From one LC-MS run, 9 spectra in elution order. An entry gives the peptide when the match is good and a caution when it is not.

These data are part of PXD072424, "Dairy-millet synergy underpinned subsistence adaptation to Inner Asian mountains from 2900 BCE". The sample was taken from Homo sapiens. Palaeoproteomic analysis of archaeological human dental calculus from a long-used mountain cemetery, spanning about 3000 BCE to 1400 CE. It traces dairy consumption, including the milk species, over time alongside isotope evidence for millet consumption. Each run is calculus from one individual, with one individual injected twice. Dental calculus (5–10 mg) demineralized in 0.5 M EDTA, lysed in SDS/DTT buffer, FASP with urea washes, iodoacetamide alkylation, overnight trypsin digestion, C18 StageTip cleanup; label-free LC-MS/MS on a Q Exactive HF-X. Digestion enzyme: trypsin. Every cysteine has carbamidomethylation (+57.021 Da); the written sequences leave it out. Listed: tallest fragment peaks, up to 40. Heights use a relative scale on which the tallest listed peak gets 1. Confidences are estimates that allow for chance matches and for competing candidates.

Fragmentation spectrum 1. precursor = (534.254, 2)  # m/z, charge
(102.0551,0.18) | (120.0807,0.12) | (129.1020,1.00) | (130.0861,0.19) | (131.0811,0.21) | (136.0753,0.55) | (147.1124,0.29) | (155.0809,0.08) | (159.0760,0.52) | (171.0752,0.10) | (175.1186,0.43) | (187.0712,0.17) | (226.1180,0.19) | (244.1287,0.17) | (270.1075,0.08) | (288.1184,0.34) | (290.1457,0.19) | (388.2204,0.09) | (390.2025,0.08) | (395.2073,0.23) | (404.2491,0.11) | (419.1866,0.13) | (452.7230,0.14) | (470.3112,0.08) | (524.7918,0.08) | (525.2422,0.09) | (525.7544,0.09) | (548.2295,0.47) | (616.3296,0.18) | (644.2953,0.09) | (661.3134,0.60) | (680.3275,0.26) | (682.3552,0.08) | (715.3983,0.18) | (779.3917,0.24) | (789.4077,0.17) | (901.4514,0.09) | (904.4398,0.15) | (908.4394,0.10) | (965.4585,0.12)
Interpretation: YN[+0.9840]KIEEN[+0.9840]R, probability 0.99
Fragment ions:
m/z 102.0551: imm. E
m/z 136.0753: imm. Y
m/z 175.1186: y1
m/z 290.1457: y2
m/z 395.2073: y6²⁺
m/z 419.1866: y3
m/z 452.7230: y7²⁺
m/z 525.2422: p-H2O²⁺
m/z 548.2295: y4
m/z 661.3134: y5
m/z 789.4077: y6
m/z 904.4398: y7

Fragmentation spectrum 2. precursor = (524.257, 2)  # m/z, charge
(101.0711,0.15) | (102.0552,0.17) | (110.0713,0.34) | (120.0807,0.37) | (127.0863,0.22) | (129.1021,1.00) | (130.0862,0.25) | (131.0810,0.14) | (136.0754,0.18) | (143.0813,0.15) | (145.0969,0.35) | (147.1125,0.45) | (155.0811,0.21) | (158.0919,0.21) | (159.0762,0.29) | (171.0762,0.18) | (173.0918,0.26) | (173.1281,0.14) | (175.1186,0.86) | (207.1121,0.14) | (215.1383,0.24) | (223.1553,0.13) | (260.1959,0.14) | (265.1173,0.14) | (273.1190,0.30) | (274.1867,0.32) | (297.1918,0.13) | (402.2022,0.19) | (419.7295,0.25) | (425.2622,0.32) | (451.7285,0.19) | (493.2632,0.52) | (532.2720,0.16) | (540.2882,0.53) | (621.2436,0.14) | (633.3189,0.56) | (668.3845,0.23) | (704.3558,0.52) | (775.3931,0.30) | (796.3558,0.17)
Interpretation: TGNAATEEVR, probability 0.99
Fragment ions:
m/z 102.0552: imm. E
m/z 131.0810: a2
m/z 158.0919: y1-NH3
m/z 159.0762: b2
m/z 175.1186: y1
m/z 273.1190: b3
m/z 274.1867: y2
m/z 532.2720: y4
m/z 633.3189: y5
m/z 704.3558: y6
m/z 775.3931: y7

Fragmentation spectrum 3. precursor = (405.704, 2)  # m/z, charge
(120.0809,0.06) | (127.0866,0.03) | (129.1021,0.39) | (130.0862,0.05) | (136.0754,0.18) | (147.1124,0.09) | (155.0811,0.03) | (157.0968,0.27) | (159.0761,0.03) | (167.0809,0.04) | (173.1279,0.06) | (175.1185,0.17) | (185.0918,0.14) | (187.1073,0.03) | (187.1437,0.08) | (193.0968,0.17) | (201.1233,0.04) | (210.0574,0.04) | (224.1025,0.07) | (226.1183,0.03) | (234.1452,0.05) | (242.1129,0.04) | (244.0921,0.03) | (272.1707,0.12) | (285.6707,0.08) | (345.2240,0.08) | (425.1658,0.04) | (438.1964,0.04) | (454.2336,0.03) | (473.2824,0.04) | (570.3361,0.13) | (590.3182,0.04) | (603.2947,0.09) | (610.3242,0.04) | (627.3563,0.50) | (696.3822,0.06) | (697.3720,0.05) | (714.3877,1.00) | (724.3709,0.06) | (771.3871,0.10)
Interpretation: GYNEISK, probability 0.50 / something else, probability 0.50
Fragment ions:
m/z 129.1021: y1-H2O
m/z 130.0862: y1-NH3
m/z 136.0754: imm. Y
m/z 147.1124: y1
m/z 193.0968: a2
m/z 234.1452: y2
m/z 590.3182: y5

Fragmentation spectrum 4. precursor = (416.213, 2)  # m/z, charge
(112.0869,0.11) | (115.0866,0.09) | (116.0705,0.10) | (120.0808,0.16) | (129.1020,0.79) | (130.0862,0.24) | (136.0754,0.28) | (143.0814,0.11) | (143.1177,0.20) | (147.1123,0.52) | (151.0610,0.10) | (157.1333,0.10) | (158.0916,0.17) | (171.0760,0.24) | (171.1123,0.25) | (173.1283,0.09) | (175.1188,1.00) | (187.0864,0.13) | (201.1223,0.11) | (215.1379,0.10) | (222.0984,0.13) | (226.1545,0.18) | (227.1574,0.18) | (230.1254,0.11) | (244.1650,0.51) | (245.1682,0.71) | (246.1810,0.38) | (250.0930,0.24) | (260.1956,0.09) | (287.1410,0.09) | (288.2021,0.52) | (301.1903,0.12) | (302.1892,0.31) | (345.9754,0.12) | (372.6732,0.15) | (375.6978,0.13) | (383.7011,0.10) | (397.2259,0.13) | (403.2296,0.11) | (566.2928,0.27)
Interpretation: not identified

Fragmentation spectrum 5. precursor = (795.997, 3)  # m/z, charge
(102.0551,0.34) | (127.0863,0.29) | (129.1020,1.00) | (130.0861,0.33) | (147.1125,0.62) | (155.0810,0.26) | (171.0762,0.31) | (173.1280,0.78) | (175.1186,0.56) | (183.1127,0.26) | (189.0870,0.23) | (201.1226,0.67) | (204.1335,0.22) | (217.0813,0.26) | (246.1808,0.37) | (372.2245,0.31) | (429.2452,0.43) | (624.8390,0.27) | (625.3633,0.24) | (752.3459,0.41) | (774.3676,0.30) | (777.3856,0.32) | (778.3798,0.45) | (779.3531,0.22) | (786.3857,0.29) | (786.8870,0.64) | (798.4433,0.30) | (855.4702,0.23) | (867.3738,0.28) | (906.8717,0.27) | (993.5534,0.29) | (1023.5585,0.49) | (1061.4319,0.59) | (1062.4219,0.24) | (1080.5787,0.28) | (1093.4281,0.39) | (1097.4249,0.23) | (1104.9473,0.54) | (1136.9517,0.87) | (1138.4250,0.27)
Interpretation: ISEEDDRSELDDN[+0.9840]N[+0.9840]TM[+15.9949]EEVK, probability 0.90
Fragment ions:
m/z 102.0551: imm. E
m/z 129.1020: y1-H2O
m/z 130.0861: y1-NH3
m/z 147.1125: y1
m/z 173.1280: a2
m/z 183.1127: b2-H2O
m/z 201.1226: b2
m/z 246.1808: y2
m/z 752.3459: y6
m/z 867.3738: y7
m/z 906.8717: y15²⁺
m/z 1061.4319: b9
m/z 1093.4281: y18²⁺
m/z 1097.4249: y9
m/z 1104.9473: y19-CH4SO²⁺
m/z 1136.9517: y19²⁺

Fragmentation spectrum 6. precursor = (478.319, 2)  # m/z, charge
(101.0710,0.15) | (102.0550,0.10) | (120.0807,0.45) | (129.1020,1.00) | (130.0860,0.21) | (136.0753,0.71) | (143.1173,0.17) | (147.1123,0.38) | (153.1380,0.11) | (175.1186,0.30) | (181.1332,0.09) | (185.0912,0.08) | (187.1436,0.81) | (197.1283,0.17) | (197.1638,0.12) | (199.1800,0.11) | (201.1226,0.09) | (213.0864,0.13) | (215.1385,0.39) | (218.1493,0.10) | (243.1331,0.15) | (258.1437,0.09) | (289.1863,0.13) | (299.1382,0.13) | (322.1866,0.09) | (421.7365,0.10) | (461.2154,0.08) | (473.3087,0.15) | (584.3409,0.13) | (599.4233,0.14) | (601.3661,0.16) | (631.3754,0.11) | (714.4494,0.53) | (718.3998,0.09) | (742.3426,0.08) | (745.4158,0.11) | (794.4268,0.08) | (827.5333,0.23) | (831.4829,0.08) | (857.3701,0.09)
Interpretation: KIN[+0.9840]VIVLR, probability 0.90
Fragment ions:
m/z 175.1186: y1
m/z 599.4233: y5
m/z 714.4494: y6
m/z 827.5333: y7

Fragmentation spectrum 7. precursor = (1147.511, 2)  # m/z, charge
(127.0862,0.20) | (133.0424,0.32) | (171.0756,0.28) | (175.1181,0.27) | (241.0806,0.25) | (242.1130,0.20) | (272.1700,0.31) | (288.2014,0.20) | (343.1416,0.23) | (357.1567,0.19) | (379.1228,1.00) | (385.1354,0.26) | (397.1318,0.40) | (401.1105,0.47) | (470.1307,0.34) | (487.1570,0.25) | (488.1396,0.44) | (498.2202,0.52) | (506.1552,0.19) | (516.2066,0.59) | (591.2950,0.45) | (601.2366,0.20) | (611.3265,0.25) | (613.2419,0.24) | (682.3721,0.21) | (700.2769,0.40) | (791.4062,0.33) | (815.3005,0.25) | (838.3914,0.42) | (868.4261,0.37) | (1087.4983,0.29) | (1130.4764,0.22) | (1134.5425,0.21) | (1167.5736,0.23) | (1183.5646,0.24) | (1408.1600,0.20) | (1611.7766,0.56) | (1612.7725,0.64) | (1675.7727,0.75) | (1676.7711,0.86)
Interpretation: Q[+0.9840]ECSIPVCGQDQ[+0.9840]VTVAM[+15.9949]TPR, probability 0.80 / QECSIPVCGQDQ[+0.9840]VTVAM[+15.9949]TPR via the M+1 peak, probability 0.05 / something else, probability 0.15
Fragment ions (best match):
m/z 133.0424: imm. C(cam)
m/z 175.1181: y1
m/z 241.0806: b2-H2O
m/z 272.1700: y2
m/z 357.1567: int. PVC
m/z 401.1105: b3-H2O
m/z 488.1396: b4-H2O
m/z 506.1552: b4
m/z 591.2950: y5
m/z 791.4062: y7
m/z 838.3914: y15²⁺
m/z 1134.5425: y10
m/z 1611.7766: y15-CH4SO
m/z 1612.7725: y15-CH4SO isotope
m/z 1675.7727: y15
m/z 1676.7711: y15 isotope

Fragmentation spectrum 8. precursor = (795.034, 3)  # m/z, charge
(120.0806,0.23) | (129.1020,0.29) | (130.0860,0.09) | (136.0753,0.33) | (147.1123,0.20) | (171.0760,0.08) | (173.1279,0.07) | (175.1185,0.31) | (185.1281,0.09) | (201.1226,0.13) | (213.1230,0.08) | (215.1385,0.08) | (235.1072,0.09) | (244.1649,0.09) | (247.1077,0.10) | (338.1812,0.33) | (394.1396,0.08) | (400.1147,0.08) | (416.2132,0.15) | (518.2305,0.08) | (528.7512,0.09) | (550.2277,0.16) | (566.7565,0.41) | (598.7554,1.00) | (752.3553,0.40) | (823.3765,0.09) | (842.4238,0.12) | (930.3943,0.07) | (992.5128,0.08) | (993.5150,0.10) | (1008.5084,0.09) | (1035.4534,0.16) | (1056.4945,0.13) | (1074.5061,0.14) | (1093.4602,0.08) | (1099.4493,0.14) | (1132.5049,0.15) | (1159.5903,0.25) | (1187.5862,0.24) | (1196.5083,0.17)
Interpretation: LDGN[+0.9840]RISETSLPPDM[+15.9949]YECLR, probability 0.40 / LDGN[+0.9840]RISETSLPP[+15.9949]DMYECLR, probability 0.10 / something else, probability 0.50
Fragment ions (best match):
m/z 136.0753: imm. Y
m/z 175.1185: y1
m/z 201.1226: a2
m/z 518.2305: y8-CH4SO²⁺
m/z 528.7512: b10-H2O²⁺
m/z 550.2277: y8²⁺
m/z 566.7565: y9-CH4SO²⁺
m/z 598.7554: y9²⁺
m/z 823.3765: y6-CH4SO
m/z 1035.4534: y8-CH4SO
m/z 1056.4945: b10-H2O
m/z 1074.5061: b10
m/z 1099.4493: y8
m/z 1132.5049: y9-CH4SO
m/z 1159.5903: a11
m/z 1187.5862: b11
m/z 1196.5083: y9

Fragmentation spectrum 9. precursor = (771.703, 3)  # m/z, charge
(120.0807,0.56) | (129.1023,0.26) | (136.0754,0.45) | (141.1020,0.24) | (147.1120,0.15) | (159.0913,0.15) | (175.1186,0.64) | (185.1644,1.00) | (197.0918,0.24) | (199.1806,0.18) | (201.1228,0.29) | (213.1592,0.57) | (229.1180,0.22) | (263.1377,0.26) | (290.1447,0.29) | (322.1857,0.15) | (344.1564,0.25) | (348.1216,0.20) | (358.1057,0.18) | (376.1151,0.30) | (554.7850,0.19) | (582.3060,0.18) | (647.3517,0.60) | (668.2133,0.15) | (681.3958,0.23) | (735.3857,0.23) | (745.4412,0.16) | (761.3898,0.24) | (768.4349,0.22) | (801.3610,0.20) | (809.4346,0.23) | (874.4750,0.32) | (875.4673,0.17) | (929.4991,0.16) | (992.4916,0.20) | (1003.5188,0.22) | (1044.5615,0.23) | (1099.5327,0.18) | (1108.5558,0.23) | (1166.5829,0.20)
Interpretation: IVEGSDAEIGMSPW[+31.9898]QVM[+15.9949]LFR, probability 0.20 / IVEGSDAEIGM[+15.9949]SPWQVM[+31.9898]LFR, probability 0.10 / IVEGSDAEIGM[+15.9949]SPW[+31.9898]QVMLFR, probability 0.10 / something else, probability 0.60
Fragment ions (best match):
m/z 120.0807: imm. F
m/z 159.0913: imm. W
m/z 175.1186: y1
m/z 185.1644: a2
m/z 213.1592: b2
m/z 322.1857: y2
m/z 582.3060: y4
m/z 801.3610: b8
m/z 809.4346: y6